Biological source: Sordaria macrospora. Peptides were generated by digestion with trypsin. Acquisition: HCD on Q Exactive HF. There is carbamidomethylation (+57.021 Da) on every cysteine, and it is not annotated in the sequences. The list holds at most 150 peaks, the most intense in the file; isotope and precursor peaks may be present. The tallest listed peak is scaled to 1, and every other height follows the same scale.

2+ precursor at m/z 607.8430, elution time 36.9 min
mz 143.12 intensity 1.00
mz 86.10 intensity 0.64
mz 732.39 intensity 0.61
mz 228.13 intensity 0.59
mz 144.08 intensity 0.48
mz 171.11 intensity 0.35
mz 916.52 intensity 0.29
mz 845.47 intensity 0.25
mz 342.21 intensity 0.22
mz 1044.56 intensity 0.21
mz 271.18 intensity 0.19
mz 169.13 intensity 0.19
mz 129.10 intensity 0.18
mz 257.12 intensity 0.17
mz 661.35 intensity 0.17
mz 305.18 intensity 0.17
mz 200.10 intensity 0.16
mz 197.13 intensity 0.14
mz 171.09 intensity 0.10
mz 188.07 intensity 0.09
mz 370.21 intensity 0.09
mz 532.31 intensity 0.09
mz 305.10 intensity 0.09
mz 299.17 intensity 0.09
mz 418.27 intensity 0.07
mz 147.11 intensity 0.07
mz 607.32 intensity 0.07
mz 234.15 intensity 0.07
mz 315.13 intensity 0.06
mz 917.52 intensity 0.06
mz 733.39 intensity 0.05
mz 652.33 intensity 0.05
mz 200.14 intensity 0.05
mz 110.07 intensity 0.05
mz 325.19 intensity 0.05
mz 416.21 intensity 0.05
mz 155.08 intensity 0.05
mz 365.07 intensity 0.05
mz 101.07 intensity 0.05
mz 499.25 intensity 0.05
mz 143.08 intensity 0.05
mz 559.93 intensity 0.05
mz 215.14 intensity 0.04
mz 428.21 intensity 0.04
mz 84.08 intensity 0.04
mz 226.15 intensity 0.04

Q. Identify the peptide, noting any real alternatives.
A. GIGAAIAENLASK [very strong]

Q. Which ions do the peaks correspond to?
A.
147.11,y1
234.15,y2
305.18,y3
418.27,y4
532.31,y5
661.35,y6
732.39,y7
845.47,y8
916.52,y9
1044.56,y11
171.11,b2
228.13,b3
299.17,b4
370.21,b5
129.10,y1-H2O
143.12,a2
200.14,a3
271.18,a4
342.21,a5
143.08,AA internal
200.10,GAA internal
84.08,immonium K-NH3
86.10,immonium L/I
917.52,y9 isotope